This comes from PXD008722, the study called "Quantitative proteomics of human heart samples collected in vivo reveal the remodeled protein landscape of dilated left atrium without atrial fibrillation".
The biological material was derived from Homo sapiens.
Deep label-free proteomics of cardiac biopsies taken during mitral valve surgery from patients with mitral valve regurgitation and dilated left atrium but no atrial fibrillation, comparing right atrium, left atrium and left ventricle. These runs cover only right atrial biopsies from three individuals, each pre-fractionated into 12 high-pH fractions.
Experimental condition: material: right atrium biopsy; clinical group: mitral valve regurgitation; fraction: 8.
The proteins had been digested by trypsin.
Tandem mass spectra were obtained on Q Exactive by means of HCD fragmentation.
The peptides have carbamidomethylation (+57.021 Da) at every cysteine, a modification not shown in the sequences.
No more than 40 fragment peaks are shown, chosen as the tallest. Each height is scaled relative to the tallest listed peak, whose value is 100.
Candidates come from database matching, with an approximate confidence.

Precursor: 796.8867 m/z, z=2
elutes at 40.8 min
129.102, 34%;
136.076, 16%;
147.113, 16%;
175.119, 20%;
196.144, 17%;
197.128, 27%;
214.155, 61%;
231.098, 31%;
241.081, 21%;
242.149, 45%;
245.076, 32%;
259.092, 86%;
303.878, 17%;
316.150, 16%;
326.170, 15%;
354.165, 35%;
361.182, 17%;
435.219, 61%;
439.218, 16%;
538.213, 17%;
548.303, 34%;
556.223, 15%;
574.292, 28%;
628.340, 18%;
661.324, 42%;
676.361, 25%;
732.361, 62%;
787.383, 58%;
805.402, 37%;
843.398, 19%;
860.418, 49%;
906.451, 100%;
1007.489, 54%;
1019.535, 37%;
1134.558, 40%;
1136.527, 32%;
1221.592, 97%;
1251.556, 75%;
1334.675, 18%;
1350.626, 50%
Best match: EEISDLTEQLGSSGK
Match probability: 0.99
Not ruled out: none in contention
Mods: none
Molecular formula: C65H109N17O29
Theoretical neutral mass: 1591.7577 Da
Precursor mass error: +0.7 ppm
Intensity explained: 59%
Organism: Homo sapiens
Order not shown by the fragments: G11-G14
What each peak is:
129.102	y1-H2O
147.113	y1
214.155	int QL-CO
231.098	a2
241.081	b2-H2O
242.149	int QL
259.092	b2
316.150	int ISD
354.165	b3-H2O
435.219	y5
548.303	y6
556.223	b5-H2O
676.361	y7
732.361	y14++
805.402	y8
906.451	y9
1019.535	y10
1134.558	y11
1221.592	y12
1334.675	y13